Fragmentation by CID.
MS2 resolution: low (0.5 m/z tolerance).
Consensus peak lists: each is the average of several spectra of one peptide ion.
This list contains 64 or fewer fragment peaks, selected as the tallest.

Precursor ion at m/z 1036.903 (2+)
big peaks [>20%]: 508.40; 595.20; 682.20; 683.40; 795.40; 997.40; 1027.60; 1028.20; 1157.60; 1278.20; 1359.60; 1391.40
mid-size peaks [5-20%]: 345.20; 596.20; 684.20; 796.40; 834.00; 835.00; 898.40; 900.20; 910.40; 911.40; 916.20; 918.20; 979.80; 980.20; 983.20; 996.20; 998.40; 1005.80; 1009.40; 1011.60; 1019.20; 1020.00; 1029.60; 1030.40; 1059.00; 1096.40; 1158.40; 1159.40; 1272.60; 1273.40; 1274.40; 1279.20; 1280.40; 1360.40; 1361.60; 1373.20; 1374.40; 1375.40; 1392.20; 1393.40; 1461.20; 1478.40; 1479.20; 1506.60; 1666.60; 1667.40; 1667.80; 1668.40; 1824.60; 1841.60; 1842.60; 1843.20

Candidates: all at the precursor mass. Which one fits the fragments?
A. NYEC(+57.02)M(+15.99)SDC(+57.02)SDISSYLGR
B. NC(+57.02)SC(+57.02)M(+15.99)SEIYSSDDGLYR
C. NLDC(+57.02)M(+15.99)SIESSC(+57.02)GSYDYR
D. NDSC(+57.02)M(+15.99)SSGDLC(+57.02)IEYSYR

(A)
Ion matches (b and y): 20 for A, 5 for B, 1 for C and 2 for D.

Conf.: near certain, 99%
Marked peaks: 682.20 is y6+; 1028.20 is precursor-H2O++; 595.20 is y5+; 795.40 is y7+; 1157.60 is y10+; 1391.40 is b11+; 997.40 is y9+; 508.40 is y4+; 1359.60 is y12+; 1278.20 is b10+; 898.40 is y15++ or b7-H2O+; 1158.40 is y10+ iso1; 1374.40 is b11-NH3+; 1272.60 is y11+; 910.40 is y8+; 998.40 is y9+ iso1; 916.20 is b7+; 796.40 is y7+ iso1; 1360.40 is y12+ iso1; 1841.60 is b15+; 834.00 is y14++; 345.20 is y3+; 979.80 is y16++; 1273.40 is y11+ iso1; 1842.60 is b15+ iso1; 1279.20 is b10+ iso1; 1666.60 is y14+; 1506.60 is y13+; 911.40 is y8+ iso1; 1375.40 is b11-NH3+ iso1; 1667.40 is y14+ iso1; 1478.40 is b12+; 1824.60 is b15-NH3+